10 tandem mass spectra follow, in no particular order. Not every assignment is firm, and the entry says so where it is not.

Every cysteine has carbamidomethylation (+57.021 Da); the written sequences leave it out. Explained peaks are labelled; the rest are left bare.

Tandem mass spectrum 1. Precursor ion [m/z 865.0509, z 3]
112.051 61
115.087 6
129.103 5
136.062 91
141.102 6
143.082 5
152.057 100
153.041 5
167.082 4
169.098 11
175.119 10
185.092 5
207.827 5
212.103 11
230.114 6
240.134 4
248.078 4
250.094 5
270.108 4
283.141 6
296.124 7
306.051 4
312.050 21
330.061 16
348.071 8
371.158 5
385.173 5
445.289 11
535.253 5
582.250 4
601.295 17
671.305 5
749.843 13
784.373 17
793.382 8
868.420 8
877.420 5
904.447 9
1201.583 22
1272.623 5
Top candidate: none found

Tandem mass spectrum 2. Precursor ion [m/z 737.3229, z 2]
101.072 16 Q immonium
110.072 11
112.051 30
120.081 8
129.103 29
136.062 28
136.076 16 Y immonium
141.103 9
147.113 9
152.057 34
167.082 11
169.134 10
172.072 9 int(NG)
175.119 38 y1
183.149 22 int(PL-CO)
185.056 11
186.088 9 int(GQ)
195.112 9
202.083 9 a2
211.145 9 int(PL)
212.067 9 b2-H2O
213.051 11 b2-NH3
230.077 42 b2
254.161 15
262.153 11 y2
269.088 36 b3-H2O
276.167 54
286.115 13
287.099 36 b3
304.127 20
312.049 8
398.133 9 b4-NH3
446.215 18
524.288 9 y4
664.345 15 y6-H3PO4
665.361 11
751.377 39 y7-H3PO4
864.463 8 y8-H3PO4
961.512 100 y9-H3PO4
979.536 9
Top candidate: DNGQPLSAS[+79.9663]YVSR, probability 90% / DNGQPLS[+79.9663]ASYVSR, probability 10%

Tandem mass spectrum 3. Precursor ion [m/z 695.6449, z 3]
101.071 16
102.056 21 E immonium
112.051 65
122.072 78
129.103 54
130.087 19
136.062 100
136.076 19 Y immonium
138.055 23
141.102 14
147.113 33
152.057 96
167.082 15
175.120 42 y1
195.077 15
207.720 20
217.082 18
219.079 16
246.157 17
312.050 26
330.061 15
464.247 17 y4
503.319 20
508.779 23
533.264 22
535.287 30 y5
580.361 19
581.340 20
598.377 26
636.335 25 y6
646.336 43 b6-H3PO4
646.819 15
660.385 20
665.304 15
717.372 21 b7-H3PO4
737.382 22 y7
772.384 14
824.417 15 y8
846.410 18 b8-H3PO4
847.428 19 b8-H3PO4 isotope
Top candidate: RSYS[+79.9663]GLAETDTSTTATSTR, probability 55% / RS[+79.9663]YSGLAETDTSTTATSTR, probability 45%

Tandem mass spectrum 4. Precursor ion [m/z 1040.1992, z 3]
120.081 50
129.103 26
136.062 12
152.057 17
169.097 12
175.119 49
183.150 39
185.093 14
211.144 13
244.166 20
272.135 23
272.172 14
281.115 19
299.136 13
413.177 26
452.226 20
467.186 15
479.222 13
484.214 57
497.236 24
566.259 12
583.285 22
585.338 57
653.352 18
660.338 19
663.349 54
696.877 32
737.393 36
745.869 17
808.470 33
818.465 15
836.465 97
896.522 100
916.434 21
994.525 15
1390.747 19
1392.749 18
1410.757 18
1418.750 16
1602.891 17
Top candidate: no confident match

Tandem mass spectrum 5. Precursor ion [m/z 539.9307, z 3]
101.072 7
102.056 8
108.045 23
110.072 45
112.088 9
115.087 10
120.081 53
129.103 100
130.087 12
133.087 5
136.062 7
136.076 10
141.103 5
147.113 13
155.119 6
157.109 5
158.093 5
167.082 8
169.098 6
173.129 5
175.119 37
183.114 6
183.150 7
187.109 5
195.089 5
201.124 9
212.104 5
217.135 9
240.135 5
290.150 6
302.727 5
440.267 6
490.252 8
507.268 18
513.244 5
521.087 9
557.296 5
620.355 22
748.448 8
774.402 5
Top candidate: unidentified

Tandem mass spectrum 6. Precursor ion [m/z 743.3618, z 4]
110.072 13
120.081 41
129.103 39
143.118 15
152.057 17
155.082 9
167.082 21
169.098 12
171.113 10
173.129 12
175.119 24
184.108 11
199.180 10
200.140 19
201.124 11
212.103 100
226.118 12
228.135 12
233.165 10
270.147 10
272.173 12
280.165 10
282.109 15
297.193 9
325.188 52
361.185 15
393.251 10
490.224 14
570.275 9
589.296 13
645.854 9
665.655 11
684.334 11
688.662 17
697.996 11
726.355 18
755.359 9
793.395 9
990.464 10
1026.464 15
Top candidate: no peptide assigned

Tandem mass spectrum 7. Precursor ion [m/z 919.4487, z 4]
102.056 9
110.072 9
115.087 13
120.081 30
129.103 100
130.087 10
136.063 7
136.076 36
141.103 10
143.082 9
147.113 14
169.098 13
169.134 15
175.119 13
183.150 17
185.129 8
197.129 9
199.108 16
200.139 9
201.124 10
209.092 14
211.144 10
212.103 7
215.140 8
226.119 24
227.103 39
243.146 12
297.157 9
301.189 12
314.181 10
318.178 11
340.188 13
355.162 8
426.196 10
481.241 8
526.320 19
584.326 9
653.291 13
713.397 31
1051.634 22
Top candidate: none found

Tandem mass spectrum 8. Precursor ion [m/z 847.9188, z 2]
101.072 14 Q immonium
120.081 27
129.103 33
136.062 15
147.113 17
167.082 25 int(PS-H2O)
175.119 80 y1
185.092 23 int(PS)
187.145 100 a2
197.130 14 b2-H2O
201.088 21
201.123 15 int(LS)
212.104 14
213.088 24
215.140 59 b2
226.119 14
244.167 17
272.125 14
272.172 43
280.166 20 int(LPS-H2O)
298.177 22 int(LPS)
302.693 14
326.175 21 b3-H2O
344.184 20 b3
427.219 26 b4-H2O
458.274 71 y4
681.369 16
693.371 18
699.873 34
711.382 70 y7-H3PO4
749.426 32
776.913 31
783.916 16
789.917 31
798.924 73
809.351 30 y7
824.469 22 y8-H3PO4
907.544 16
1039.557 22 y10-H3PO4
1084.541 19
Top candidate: TIETLSQLPSS[+79.9663]PSVR, probability 80% / TIETLSQLPS[+79.9663]SPSVR, probability 15%

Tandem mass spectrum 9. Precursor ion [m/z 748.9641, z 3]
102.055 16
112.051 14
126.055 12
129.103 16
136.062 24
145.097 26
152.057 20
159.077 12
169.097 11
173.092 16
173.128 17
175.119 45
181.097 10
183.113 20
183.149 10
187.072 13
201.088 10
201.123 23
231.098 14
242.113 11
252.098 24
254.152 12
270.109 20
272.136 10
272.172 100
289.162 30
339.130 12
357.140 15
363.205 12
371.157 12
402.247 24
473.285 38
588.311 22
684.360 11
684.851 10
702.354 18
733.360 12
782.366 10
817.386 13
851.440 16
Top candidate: no reliable match

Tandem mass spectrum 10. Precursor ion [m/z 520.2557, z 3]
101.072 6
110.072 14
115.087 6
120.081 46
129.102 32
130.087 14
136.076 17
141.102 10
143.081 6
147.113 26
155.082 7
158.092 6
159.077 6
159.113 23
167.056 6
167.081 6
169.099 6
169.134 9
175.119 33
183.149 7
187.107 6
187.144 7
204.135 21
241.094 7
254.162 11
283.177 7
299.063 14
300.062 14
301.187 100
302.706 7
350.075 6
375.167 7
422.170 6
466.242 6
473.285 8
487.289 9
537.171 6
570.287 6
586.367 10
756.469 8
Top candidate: no peptide assigned

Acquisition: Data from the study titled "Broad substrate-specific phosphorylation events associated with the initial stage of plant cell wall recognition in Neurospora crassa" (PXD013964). The material is from Neurospora crassa. Measurements were performed with Q Exactive as the instrument.